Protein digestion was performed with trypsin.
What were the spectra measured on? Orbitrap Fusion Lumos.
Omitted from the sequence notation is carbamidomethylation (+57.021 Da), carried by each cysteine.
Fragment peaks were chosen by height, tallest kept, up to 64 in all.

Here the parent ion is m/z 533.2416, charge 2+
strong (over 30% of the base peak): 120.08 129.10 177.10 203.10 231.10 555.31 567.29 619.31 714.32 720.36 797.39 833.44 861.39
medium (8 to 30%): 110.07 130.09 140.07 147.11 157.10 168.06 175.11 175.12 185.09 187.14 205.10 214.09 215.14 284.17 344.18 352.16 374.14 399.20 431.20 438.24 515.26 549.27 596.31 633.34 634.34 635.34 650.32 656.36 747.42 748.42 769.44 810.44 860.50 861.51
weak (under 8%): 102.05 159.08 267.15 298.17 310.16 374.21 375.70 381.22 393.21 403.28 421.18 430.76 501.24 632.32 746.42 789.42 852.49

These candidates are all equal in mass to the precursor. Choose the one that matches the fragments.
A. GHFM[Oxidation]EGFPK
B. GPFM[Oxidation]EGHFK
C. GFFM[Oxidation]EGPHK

Answer C: GFFM[Oxidation]EGPHK. Matched b and y ion counts: 1 for A, 1 for B and 10 for C.

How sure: 0.99
Marked peaks: imm. F (120.08); a2 (177.10); y7-CH4SO (797.39); y6 (714.32); y7 (861.39); y1-H2O (129.10); y5 (567.29); y6-CH4SO (650.32); y4 (438.24); y1 (147.11); y7 2+ (431.20); b2 (205.10); y1-NH3 (130.09); y7-CH4SO 2+ (399.20); y5-H2O (549.27); b3 (352.16); y2 (284.17); imm. H (110.07); y3 (381.22); int. EGPH (421.18); imm. E (102.05); parent-CH4SO 2+ (501.24); y2-NH3 (267.15)
Probably co-isolated: TEITPEM[Oxidation]VK (2+, m/z 532.27): b2 (231.10); b3 (344.18); y3 (393.21); y5 (619.31); y6 (720.36); y7 (833.44)